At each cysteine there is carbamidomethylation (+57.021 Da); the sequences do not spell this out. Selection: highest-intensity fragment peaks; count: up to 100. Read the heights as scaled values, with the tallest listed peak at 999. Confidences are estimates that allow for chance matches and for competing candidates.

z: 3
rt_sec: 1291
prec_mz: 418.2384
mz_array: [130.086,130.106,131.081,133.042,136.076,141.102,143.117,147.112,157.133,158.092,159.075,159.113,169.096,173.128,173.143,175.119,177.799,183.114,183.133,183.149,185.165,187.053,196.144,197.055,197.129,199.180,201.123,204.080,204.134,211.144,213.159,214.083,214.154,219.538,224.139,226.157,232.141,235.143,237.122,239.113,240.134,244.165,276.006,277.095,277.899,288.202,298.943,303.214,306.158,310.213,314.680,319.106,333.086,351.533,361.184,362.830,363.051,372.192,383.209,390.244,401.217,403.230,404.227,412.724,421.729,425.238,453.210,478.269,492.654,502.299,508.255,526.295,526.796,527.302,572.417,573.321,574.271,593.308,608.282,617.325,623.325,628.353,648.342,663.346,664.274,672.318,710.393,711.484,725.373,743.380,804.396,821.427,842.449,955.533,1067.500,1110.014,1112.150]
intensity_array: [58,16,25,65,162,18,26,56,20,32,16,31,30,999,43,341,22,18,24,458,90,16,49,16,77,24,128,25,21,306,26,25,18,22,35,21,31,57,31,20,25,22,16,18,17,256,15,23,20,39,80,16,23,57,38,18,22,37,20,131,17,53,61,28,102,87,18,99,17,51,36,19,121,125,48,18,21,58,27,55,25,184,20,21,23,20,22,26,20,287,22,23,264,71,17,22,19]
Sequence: SLPLVDTHSKR - secure, 99%
Elemental formula: C54H93N17O17
Calculated mass: 1251.6935 Da
Bonds covered: 9 of 10
Measured neutral mass: 1251.693 Da
Cleavage: one end was not made by the enzyme
Residues the ladder does not order: S1-L2
Marked peaks: 175.119 is y1; 303.214 is y2; 390.244 is y3; 527.302 is y4; 628.353 is y5; 314.680 is y5^2; 743.380 is y6; 372.192 is y6^2; 842.449 is y7; 421.729 is y7^2; 955.533 is y8; 478.269 is y8^2; 526.796 is y9^2; 351.533 is y9^3; 201.123 is b2; 158.092 is y1-NH3; 725.373 is y6-H2O; 412.724 is y7-H2O^2; 183.114 is b2-H2O; 173.128 is a2; 183.149 is internal-LP-CO; 185.165 is internal-LV-CO; 211.144 is internal-LP; 213.159 is internal-LV; 239.113 is internal-TH; 310.213 is internal-PLV; 425.238 is internal-PLVD; 453.210 is internal-VDTH; 663.346 is internal-PLVDTH

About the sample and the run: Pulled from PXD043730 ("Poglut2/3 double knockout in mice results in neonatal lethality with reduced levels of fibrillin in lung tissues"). The sample originates from Mus musculus. Proteins were digested with trypsin. Instrument used: Q Exactive. Fragmentation used: HCD.